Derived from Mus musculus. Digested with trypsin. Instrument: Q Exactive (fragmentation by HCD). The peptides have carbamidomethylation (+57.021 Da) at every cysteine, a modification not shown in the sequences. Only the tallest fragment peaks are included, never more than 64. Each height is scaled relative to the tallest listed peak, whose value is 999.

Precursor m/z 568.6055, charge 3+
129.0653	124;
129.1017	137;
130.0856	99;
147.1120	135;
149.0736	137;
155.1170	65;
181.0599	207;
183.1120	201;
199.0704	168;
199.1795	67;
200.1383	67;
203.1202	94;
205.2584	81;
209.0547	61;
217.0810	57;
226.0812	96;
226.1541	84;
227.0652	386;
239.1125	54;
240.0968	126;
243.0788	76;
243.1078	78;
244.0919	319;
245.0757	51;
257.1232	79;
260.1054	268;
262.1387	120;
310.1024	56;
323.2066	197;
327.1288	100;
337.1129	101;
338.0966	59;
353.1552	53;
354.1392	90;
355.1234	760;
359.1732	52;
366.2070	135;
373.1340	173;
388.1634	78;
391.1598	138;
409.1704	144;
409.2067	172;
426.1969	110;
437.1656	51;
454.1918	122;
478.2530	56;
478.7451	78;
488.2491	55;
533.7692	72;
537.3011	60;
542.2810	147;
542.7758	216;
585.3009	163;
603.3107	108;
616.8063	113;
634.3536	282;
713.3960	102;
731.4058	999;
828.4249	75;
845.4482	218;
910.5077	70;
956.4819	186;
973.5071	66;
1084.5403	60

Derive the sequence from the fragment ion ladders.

The precursor, m/z 568.6055 with charge state 3+, has neutral mass 1702.795 Da.

y series (read from the C-terminus; start 19.018, water plus a proton):
y1 147.1120: +128.0942 = K
y2 262.1387: +115.0267 = D
y3 409.2067: +147.0680 = F
y4 537.3011: +128.0944 = K
y5 634.3536: +97.0525 = P
y6 731.4058: +97.0522 = P
y7 845.4482: +114.0424 = N
y8 973.5071: +128.0589 = Q
Delta mass, final y ion to intact peptide (MH+): 730.29 = an unread stretch

Starting from a proton (1.007), the b series reads from the N-terminus:
b2 245.0757: +244.0684 = possibly D + E, or M(+15.99) + P (order not shown)
b3 373.1340: +128.0583 = Q

b 373.1340 plus y 973.5071 differs from the neutral mass plus two protons by 358.17 = an unread stretch

These steps get as far as [244.0684]Q[358.17]QNPPKFDK, leaving the gaps open.

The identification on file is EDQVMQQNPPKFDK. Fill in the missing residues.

244.0684: ED, 244.070 by calculation
358.17: VMQ, 358.167 by calculation
Whole peptide: calculated 1702.798 Da, measured 1702.795.

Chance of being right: 99%
Assignments: 731.4058 [y6] | 355.1234 [b3-H2O] | 227.0652 [b2-H2O] | 244.0919 [internal DQ] | 634.3536 [y5] | 260.1054 [internal MQ] | 845.4482 [y7] | 542.7758 [y9-NH3^2] | 323.2066 [internal PPK] | 956.4819 [y8-NH3] | 373.1340 [b3] | 409.2067 [y3] | 585.3009 [internal PPKFD] | 542.2810 [y9-H2O^2] | 129.1017 [y1-H2O] | 147.1120 [y1] | 366.2070 [y6^2] | 454.1918 [b4-H2O] | 262.1387 [y2] | 616.8063 [y10^2] | 713.3960 [y6-H2O] | 130.0856 [y1-NH3] | 226.1541 [internal PK] | 257.1232 [internal QQ] | 388.1634 [internal MQQ] | 478.7451 [y8-NH3^2] | 243.1078 [internal QN] | 828.4249 [y7-NH3] | 973.5071 [y8] | 1084.5403 [y9-NH3] | 537.3011 [y4] | 217.0810 [a2] | 478.2530 [y8-H2O^2] | 488.2491 [internal PKFD] | 359.1732 [internal QVM] | 245.0757 [b2]